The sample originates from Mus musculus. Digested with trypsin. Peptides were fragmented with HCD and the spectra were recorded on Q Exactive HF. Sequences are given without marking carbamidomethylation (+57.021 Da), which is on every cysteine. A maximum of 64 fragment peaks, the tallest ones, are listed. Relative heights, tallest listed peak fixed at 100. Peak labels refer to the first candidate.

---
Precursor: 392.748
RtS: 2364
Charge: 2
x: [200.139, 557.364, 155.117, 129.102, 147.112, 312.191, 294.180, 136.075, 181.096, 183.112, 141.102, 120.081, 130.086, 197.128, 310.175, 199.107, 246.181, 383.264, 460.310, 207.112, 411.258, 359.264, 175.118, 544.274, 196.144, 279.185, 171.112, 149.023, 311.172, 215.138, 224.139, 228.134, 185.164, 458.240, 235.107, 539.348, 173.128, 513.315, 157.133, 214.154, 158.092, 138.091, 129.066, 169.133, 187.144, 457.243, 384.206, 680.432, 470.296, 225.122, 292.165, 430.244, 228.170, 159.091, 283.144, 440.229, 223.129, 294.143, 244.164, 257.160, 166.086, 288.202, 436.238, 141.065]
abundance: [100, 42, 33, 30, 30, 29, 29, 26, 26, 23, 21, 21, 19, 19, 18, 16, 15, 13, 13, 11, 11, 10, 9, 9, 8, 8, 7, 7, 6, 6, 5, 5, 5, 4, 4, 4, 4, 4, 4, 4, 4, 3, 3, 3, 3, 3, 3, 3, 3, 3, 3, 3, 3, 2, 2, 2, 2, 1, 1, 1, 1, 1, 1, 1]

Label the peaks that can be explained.
129.102  y_1-H2O
130.086  y_1-NH3
147.112  y_1
200.139  a_2
228.134  b_2
228.170  y_2-H2O
246.181  y_2
279.185  y_5++
294.180  internal IPT-H2O
312.191  internal IPT
359.264  y_3
411.258  internal PTLV
460.310  y_4
539.348  y_5-H2O
557.364  y_5

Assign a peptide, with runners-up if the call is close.
NIPTLVK (fairly high, 95%)

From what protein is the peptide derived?
HECT-type E3 ubiquitin transferase (Herc1, E9PZP8), residues 552 to 558.

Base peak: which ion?
m/z 200.139 is identified as a_2, representing the first 2 residues (NI), charge 1+, minus CO.